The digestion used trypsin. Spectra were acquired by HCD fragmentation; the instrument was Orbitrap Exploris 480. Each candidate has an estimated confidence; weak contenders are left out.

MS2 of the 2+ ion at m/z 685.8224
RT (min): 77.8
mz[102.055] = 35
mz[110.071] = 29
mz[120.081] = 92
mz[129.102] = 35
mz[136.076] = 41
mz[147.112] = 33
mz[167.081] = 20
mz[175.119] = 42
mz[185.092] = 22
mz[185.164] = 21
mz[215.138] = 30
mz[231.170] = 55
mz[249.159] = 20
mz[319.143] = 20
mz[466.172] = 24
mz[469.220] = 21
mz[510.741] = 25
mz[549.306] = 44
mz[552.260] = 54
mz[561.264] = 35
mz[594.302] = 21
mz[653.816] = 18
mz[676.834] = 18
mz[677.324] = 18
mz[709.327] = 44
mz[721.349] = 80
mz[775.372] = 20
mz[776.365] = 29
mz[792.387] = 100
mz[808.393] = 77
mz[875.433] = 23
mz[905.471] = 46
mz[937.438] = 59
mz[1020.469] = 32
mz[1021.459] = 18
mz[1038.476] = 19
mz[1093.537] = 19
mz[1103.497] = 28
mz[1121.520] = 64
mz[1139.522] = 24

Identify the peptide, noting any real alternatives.
FGNM(ox)LAGDGPFTK
Reliability: 99%

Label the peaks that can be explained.
147.112 → y1
549.306 → y5
721.349 → y7
792.387 → y8
905.471 → y9
319.143 → b3
466.172 → b4
129.102 → y1-H2O
775.372 → y8-NH3
120.081 → immonium F
Likely also present: ATHGNIDVETTLV [z=2] - y2 231.170, b6 594.302, b7 709.327, b8 808.393, b9 937.438, b10 1038.476